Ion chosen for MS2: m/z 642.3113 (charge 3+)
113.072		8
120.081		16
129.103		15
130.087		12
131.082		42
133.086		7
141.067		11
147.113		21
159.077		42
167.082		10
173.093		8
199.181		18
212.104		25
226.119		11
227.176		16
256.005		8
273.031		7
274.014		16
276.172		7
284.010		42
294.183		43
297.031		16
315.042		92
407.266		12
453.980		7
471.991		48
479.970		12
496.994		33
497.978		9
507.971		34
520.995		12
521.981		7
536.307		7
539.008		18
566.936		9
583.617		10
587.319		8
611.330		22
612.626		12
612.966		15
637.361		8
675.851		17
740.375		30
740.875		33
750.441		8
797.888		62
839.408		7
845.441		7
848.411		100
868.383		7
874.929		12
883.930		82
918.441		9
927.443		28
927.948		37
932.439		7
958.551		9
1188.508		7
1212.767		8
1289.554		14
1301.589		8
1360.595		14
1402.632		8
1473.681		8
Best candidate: ASATDEEARDELTEIFK 0.99
Chemical formula: C81H129N21O33
Mass error: +3.1 ppm
Matched intensity: 55%
Protein: Ubiquitin-associated domain-containing protein 1 (UBAC1, Q9BSL1)
Location: 263-279
Species: Homo sapiens
Order taken from the database: A8-E11
Ions assigned: 848.411 y14^2, 883.930 y15^2, 797.888 y13^2, 294.183 y2, 159.077 b2, 131.082 a2, 927.948 y16^2 iso1, 740.875 y12^2 iso1, 740.375 y12^2, 927.443 y16^2, 212.104 b3-H2O, 611.330 y10^2, 147.113 y1, 675.851 y11^2, 120.081 immonium F, 129.103 y1-H2O, 874.929 y15-H2O^2, 130.087 y1-NH3, 407.266 y3, 141.067 b2-H2O, 918.441 y16-H2O^2, 173.093 internal AT, 637.361 y5, 750.441 y6, 536.307 y4, 839.408 y14-H2O^2, 276.172 y2-H2O

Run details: The sample originates from Homo sapiens. Ion dissociation was performed by HCD.